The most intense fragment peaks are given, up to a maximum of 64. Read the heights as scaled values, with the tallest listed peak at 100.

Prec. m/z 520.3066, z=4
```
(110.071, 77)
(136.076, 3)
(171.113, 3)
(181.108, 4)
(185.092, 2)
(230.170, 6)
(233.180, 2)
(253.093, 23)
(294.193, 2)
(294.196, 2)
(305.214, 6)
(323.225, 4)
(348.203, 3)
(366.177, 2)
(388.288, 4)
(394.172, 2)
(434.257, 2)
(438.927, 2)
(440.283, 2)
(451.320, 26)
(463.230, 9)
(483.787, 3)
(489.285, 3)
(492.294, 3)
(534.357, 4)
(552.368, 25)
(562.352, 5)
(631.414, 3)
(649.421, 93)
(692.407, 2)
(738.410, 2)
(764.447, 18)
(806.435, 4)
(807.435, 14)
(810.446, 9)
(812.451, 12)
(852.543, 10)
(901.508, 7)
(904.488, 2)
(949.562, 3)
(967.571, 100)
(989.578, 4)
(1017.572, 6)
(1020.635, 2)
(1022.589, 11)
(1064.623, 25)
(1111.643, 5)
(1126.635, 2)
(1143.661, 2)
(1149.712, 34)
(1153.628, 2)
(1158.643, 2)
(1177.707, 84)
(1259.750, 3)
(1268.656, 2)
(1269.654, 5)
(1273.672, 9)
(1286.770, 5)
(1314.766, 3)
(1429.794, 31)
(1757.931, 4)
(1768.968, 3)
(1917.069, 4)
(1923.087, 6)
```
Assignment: (tmtpro)-K(tmtpro)DDPLHDPTK(tmtpro)
Match confidence: secure
Modifications: a TMTpro tag on the N-terminus, a TMTpro tag on K1 and a TMTpro tag on K10
Calculated mass: 2077.1989 Da
Intensity explained: 78%
Source protein: Shisa family member 9 (Shisa9, A0A8I6ACW8)
Residues: 179-188
Observed mass: 2077.197 Da
Residues whose order the peaks leave open: K1-D2
Assignments:
110.071  imm H
253.093  internal HD
305.214  cleaved tag
348.203  internal PLH
366.177  internal LHD
438.927  b(6)^3
451.320  y(1)
463.230  internal DPLH
534.357  y(2)-18
552.368  y(2)
631.414  y(3)-18
649.421  y(3)
764.447  y(4)
852.543  b(2)
901.508  y(5)
949.562  b(3)-18
967.571  b(3)
1064.623  b(4)
1111.643  y(7)
1149.712  a(5)
1177.707  b(5)
1286.770  a(6)
1314.766  b(6)
1429.794  b(7)

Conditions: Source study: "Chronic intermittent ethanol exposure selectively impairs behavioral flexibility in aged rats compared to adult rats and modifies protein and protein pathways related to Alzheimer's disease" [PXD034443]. Organism: Rattus norvegicus. Sample conditions: material: hippocampus; time: young adult (8 weeks old at start); tmt mix: ethanol gavage and water gavage rats; fraction: 1. Digest: trypsin. These spectra were measured on Q Exactive HF.